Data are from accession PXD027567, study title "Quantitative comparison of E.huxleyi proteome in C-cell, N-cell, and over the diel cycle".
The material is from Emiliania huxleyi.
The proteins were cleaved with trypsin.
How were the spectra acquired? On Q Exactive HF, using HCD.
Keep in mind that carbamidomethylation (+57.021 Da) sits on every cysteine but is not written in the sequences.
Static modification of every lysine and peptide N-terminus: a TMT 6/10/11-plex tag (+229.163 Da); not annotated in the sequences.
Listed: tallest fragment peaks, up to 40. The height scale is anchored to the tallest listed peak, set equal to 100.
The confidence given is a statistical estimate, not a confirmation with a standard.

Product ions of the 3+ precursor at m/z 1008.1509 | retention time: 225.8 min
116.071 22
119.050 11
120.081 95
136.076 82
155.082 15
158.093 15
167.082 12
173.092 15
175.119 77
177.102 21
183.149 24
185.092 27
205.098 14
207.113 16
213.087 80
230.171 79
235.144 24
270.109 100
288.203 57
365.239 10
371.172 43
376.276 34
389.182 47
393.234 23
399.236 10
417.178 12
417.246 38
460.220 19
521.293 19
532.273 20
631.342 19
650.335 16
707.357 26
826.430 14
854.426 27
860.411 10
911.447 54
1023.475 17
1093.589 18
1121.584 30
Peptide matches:
#1 YQEGFGPLPDGFAYVEYNDVDELR	0.99
PTMs: only the fixed ones; Molecular formula: C136[13C]4H197N30[15N]O44; Theoretical neutral mass: 3021.4235 Da; Bond coverage: 14 of 23; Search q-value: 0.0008; Protein match: Acetylornithine aminotransferase (EMIHUDRAFT_198604, R1DEN0); Location: 23-46; Species: Emiliania huxleyi; Measured neutral mass: 3021.431 Da; Residues whose order the peaks leave open: P7-L8, P9-E16, N18-D19
Identified fragments: 270.11 [int. PDG], 120.08 [F immonium], 136.08 [Y immonium], 213.09 [int. PD], 230.17 [cleaved tag], 175.12 [y1], 288.20 [y2], 911.45 [b6], 417.25 [y3], 1121.58 [b8], 185.09 [int. PD-CO], 854.43 [b5], 707.36 [b4], 393.23 [b1], 177.10 [int. GF-CO], 532.27 [y4], 521.29 [b2], 631.34 [y5], 1093.59 [a8], 1023.48 [y8], 650.34 [b3], 155.08 [int. GP], 158.09 [y1-NH3], 205.10 [int. GF], 826.43 [a5], 417.18 [int. PDGF], 365.24 [a1], 860.41 [y7], 399.24 [y3-H2O]